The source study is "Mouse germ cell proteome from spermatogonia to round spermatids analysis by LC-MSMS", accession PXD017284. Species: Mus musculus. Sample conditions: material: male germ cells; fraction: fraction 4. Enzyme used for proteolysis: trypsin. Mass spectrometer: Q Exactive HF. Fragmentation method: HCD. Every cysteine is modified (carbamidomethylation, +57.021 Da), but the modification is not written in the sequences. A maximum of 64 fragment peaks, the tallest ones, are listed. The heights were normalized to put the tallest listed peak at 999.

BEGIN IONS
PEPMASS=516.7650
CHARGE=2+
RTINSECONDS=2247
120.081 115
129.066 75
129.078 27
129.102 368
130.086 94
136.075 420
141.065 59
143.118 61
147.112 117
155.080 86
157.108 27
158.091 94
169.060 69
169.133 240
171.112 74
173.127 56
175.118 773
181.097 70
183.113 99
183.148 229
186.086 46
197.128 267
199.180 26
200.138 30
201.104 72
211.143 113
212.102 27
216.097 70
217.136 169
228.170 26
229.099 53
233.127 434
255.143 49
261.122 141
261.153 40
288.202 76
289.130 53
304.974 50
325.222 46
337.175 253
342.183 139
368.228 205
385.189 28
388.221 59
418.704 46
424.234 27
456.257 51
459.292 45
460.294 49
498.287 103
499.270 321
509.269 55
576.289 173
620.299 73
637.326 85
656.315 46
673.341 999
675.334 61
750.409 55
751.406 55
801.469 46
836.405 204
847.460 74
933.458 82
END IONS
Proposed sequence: VPYPGMVNR (99%)
PTMs: none | Formula: C46H73N13O12S | Calculated mass: 1031.5222 Da | Precursor mass error: -6.6 ppm | Intensity explained: 54% | Cleavages seen: 5 of 8 | Measured neutral mass: 1031.515 Da | Order taken from the database: G5-N8
Marked peaks: 136.075 is immonium Y | 155.080 is internal-PG | 157.108 is y1-H2O | 158.091 is y1-NH3 | 169.133 is a2 | 175.118 is y1 | 197.128 is b2 | 233.127 is internal-PY-CO | 261.122 is internal-PY | 337.175 is y6²⁺ | 342.183 is b3-H2O | 385.189 is internal-PGMV | 418.704 is y7²⁺ | 576.289 is y5 | 656.315 is y6-NH3 | 673.341 is y6 | 836.405 is y7 | 933.458 is y8